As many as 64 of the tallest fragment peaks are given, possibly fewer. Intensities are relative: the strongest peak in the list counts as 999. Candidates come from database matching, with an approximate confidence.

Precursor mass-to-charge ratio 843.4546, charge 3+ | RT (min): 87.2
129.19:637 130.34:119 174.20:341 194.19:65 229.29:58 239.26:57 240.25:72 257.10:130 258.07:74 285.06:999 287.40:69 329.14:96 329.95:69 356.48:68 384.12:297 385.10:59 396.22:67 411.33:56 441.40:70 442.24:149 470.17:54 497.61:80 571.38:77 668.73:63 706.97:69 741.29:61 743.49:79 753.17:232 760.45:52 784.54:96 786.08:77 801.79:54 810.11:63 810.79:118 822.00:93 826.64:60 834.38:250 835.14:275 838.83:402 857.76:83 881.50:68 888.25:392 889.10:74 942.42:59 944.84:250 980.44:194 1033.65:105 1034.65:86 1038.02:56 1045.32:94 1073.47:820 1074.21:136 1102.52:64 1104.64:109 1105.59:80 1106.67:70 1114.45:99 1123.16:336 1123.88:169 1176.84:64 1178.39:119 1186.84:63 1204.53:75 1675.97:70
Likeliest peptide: (+57.02)-VQVGEALVGDGNEVAHIDLIIGPR [70%]
Peak identities: {"129.19": "a1", "257.10": "a2", "285.06": "b2", "329.14": "y3", "384.12": "b3", "385.10": "b3 isotope", "441.40": "b4", "442.24": "y4", "743.49": "y14-H2O^2", "810.11": "y15^2", "838.83": "y16^2", "888.25": "y17^2", "944.84": "y18^2", "980.44": "y19^2", "1033.65": "y9", "1034.65": "y9 isotope", "1073.47": "y21^2", "1104.64": "y10", "1105.59": "y10 isotope", "1675.97": "y16"}

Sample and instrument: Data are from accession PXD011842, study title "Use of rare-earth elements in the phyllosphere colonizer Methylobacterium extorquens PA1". The sample was sourced from Methylorubrum extorquens PA1. Recorded for this sample: strain: PA1; material: bacterial cells. Proteolytic enzyme: trypsin. Which instrument and fragmentation? Orbitrap Fusion and HCD. MS2 resolution: low (0.5 m/z tolerance).